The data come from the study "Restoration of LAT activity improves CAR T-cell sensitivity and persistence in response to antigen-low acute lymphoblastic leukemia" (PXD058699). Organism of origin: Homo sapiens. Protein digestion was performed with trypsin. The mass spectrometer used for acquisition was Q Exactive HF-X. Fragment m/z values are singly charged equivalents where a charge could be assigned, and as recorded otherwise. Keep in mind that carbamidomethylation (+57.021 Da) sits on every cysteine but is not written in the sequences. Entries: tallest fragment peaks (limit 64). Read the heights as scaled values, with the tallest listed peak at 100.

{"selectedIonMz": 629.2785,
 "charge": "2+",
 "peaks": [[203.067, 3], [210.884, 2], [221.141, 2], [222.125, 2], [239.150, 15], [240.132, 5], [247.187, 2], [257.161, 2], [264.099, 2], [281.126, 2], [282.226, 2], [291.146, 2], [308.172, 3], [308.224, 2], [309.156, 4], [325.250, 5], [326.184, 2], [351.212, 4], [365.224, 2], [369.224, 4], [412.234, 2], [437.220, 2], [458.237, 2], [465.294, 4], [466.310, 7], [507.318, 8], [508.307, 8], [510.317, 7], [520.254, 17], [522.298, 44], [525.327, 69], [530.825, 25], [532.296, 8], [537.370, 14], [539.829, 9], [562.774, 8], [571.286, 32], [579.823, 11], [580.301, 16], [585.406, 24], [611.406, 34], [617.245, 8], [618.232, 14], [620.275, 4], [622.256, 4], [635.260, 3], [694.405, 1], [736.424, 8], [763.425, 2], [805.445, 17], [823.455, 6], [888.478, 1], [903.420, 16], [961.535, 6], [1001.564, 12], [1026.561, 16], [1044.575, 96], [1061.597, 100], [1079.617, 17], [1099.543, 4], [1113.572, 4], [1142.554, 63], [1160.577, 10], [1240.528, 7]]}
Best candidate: QKS(ph)QT(ph)PPRR (90%)
Theoretical neutral mass: 1256.5428 Da
Precursor mass error: -0.3 ppm
Cleavages seen: 2 of 8
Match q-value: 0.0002
From protein: Serine/arginine repetitive matrix protein 2 (SRRM2, Q9UQ35)
Protein positions: 788-796
Protein's organism: Homo sapiens
Observed mass: 1256.542 Da
Order not fixed by the main ion series: Q1-K2, S3-T5, P6-R9
Fragment ions: 239.150: b2-18, 240.132: b2-17, 257.161: b2, 326.184: b3-98, 507.318: y4-18, 508.307: y4-17, 525.327: y4, 580.301: parent-98^2, 620.275: parent-18^2, 635.260: b5-98, 736.424: y6-98, 903.420: y7-98